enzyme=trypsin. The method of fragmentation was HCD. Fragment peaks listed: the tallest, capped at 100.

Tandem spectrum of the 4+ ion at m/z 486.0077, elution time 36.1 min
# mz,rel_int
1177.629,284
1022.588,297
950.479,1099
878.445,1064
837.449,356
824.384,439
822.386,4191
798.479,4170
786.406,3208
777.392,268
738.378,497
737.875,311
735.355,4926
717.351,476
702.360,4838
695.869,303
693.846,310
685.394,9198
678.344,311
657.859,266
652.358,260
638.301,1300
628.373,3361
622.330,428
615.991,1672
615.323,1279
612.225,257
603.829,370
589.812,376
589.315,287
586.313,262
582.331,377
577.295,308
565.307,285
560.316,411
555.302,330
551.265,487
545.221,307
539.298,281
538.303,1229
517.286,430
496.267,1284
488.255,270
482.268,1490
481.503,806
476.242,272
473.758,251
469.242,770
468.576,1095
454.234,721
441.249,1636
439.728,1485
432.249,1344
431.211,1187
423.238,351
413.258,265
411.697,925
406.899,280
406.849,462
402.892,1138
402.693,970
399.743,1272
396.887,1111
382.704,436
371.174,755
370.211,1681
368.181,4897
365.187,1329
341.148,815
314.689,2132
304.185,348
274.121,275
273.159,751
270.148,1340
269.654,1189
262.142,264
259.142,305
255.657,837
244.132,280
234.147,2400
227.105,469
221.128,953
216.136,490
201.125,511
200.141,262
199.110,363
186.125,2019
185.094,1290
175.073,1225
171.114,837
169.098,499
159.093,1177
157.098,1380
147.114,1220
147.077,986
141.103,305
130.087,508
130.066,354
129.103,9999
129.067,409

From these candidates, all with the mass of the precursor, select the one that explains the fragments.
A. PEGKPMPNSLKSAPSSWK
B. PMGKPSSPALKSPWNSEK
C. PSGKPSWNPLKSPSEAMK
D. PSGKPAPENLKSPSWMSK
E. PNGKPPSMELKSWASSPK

The answer is D. Number of matched b and y ions: 3 for A, 3 for B, 8 for C, 30 for D and 5 for E.

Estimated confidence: confident
Peaks accounted for:
m/z 147.114: y1
m/z 234.147: y2
m/z 365.187: y3
m/z 551.265: y4
m/z 638.301: y5
m/z 735.355: y6
m/z 368.181: y6++
m/z 822.386: y7
m/z 411.697: y7++
m/z 950.479: y8
m/z 589.315: y10++
m/z 702.360: y12++
m/z 468.576: y12+++
m/z 737.875: y13++
m/z 786.406: y14++
m/z 586.313: y16+++
m/z 615.323: y17+++
m/z 185.094: b2
m/z 370.211: b4
m/z 538.303: b6
m/z 269.654: b6++
m/z 382.704: b8++
m/z 878.445: b9
m/z 439.728: b9++
m/z 496.267: b10++
m/z 560.316: b11++
m/z 603.829: b12++
m/z 402.892: b12+++
m/z 652.358: b13++
m/z 695.869: b14++
m/z 129.103: y1-H2O
m/z 130.087: y1-NH3
m/z 216.136: y2-H2O
m/z 717.351: y6-H2O
m/z 402.693: y7-H2O++
m/z 693.846: y12-NH3++
m/z 777.392: y14-H2O++
m/z 431.211: b9-NH3++
m/z 157.098: a2
m/z 481.503: p-H2O++++
m/z 141.103: internal-PA-CO
m/z 169.098: internal-PA
m/z 186.125: internal-GK
m/z 199.110: internal-PE-CO
m/z 227.105: internal-PE
m/z 273.159: internal-SGK
m/z 274.121: internal-SW
m/z 341.148: internal-PEN
m/z 371.174: internal-PSW
m/z 454.234: internal-PENL
m/z 582.331: internal-PENLK
m/z 159.093: Imm-W
m/z 589.812: y10++ 13C
m/z 738.378: y13++ 13C